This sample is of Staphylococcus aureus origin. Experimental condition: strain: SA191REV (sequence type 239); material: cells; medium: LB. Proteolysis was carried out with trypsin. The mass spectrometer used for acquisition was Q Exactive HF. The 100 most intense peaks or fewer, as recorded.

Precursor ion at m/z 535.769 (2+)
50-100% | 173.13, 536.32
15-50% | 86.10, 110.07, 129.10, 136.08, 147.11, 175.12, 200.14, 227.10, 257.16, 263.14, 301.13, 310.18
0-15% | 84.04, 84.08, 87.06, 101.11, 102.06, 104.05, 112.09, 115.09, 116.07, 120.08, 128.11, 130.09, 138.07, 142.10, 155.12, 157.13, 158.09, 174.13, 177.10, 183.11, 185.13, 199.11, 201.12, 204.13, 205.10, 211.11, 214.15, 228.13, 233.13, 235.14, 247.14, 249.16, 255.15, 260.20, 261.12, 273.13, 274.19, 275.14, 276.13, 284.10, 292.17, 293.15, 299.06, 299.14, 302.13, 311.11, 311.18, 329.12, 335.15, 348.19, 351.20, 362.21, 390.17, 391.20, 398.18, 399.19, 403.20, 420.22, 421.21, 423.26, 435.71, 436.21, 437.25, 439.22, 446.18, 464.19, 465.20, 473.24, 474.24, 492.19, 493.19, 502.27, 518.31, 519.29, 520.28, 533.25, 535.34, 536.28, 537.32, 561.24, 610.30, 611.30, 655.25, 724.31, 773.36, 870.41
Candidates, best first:
1. SLPYHYYK	very strong, 99%
Monoisotopic mass: 1069.5233 Da
Matched intensity: 40%
Cleavages seen: 6 of 7
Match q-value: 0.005
Protein match: Acetate kinase (ackA, Q931P6)
Residues: 162-169
Organism: Staphylococcus aureus
Peptide ends: one end was not made by the enzyme
What each peak is:
147.11	y(1)
310.18	y(2)
473.24	y(3)
610.30	y(4)
773.36	y(5)
870.41	y(6)
435.71	y(6) 2+
201.12	b(2)
129.10	y(1)-H2O
130.09	y(1)-NH3
292.17	y(2)-H2O
293.15	y(2)-NH3
183.11	b(2)-H2O
173.13	a(2)
398.18	int PYH
464.19	int YHY
561.24	int PYHY
724.31	int PYHYY
84.08	imm. K-NH3
86.10	imm. L/I
101.11	imm. K
110.07	imm. H
136.08	imm. Y
174.13	a(2) M+1
311.18	y(2) M+1
399.19	int PYH M+1
436.21	y(6) 2+ M+1
465.20	int YHY M+1
474.24	y(3) M+1
611.30	y(4) M+1